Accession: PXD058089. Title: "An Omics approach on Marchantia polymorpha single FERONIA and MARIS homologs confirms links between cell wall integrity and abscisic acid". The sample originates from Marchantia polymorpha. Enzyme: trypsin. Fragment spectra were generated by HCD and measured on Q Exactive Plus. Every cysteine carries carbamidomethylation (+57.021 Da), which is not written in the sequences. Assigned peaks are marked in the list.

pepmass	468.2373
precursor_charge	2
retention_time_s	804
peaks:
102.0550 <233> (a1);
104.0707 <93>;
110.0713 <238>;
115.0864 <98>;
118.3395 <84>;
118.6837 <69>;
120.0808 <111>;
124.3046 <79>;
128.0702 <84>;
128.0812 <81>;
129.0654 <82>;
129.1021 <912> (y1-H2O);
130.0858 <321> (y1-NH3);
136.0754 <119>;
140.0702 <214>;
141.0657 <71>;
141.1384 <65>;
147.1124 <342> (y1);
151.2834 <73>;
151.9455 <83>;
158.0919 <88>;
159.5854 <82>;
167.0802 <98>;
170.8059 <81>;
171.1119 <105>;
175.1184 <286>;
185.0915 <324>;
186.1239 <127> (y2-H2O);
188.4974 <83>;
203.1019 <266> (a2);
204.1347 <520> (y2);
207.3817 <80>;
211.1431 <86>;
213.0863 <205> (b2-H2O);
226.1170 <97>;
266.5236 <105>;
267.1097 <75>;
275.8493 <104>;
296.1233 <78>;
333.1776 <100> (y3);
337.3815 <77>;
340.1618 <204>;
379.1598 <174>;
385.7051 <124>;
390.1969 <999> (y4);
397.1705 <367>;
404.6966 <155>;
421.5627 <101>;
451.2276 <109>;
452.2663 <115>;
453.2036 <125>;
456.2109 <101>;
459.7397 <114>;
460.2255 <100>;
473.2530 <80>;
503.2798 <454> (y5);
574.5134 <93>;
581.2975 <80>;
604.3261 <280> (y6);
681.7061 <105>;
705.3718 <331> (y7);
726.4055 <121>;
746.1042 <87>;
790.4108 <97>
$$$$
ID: ETTTIGEGK 99%
Modifications: none; Precursor error: -0.7 ppm; Matched intensity: 46%; Cleavages seen: 7 of 8; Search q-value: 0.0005; Source protein: Sedoheptulose-1,7-bisphosphatase, chloroplastic (AXG93_868s1570, A0A176VK27); Precursor neutral mass: 934.460 Da